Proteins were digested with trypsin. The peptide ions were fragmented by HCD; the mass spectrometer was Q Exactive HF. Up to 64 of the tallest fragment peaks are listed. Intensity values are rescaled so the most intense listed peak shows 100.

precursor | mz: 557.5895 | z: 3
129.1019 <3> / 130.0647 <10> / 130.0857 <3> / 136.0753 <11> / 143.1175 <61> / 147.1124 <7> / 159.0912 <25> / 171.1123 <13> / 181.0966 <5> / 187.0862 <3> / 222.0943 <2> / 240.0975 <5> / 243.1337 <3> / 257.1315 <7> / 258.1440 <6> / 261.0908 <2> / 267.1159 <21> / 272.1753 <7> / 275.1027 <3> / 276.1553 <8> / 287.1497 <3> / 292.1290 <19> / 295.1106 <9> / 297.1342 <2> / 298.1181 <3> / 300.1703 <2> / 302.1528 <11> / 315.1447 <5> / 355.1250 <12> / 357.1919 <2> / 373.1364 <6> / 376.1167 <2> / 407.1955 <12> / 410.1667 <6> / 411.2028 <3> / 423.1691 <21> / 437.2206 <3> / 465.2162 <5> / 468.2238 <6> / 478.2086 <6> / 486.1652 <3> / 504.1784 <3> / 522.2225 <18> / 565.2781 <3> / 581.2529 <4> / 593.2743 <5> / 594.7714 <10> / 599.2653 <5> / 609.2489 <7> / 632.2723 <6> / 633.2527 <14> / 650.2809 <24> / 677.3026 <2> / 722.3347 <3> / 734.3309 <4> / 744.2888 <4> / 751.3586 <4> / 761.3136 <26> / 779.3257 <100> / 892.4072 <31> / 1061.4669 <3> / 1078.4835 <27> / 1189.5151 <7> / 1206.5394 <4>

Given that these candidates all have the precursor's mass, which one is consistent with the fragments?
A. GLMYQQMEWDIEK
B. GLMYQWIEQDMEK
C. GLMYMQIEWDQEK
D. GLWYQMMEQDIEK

Chosen: B (GLMYQWIEQDMEK). Matched b and y ions by option: 8 for A, 13 for B, 6 for C and 5 for D.

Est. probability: 0.99
Annotated peaks:
779.3257 → y6
143.1175 → a2
892.4072 → y7
1078.4835 → y8
761.3136 → y6-H2O
159.0912 → immonium W
650.2809 → y5
267.1159 → MY-CO internal
423.1691 → MYQ internal
292.1290 → YQ internal
522.2225 → y4
633.2527 → y5-NH3
171.1123 → b2
407.1955 → y3
355.1250 → EQD-H2O internal
302.1528 → b3
136.0753 → immonium Y
594.7714 → y9-H2O^2+
295.1106 → MY internal
276.1553 → y2
609.2489 → MYQW internal
147.1124 → y1
1189.5151 → y9-NH3
272.1753 → WI-CO internal
258.1440 → y2-H2O
478.2086 → YQW internal
632.2723 → y5-H2O
373.1364 → EQD internal
315.1447 → QW internal
465.2162 → b4
593.2743 → b5
1206.5394 → y9
504.1784 → EQDM internal
129.1019 → y1-H2O
243.1337 → IE internal
287.1497 → QW-CO internal
130.0857 → y1-NH3
437.2206 → a4
1061.4669 → y8-NH3
565.2781 → a5
376.1167 → DME internal
300.1703 → WI internal
261.0908 → ME internal